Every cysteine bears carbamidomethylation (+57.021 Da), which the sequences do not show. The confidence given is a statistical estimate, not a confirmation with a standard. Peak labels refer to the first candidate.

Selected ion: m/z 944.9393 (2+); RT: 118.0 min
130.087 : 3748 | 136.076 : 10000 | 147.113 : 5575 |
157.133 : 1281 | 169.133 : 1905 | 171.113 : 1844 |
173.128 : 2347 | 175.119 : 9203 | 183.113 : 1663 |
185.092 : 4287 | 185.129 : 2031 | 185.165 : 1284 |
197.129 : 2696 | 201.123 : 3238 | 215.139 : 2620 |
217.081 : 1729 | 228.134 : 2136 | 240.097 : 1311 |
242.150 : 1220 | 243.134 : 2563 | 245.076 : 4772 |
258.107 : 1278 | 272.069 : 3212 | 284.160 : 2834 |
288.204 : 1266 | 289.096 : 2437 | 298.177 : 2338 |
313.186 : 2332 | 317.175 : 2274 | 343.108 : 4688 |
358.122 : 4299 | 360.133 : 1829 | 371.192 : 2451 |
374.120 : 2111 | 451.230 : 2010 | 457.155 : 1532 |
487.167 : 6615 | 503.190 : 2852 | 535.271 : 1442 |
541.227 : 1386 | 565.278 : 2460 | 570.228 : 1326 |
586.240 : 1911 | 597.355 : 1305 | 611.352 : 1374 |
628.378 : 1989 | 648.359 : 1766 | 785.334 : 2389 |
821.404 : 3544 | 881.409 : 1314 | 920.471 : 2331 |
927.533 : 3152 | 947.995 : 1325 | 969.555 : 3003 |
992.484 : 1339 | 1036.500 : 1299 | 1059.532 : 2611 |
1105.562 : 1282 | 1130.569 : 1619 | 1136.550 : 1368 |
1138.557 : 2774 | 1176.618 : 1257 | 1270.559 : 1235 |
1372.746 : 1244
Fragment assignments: imm Y 136.076, y1 147.113, b3-17 343.108, y1-17 130.087, y2-17 201.123, b2-17 272.069, y9 1059.532, b2 289.096, b3 360.133, y6 648.359, y10 1130.569, y5 535.271, b5-18 570.228
Match: QCAIDNGAYTFLETSAK - highly likely
Theoretical neutral mass: 1887.8673 Da
Precursor error: -1.7 ppm
Cleavages seen: 7 of 16
Taxon: Schistosoma mansoni
Observed mass: 1887.864 Da
Order not fixed by the main ion series: Q1-C2, I4-G7, Y9-F11, E13-A16

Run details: The sample was prepared from Schistosoma mansoni. Experimental condition: material: male head; time: adult, 45 days after mouse infection; sex: male. Digestion was done with trypsin.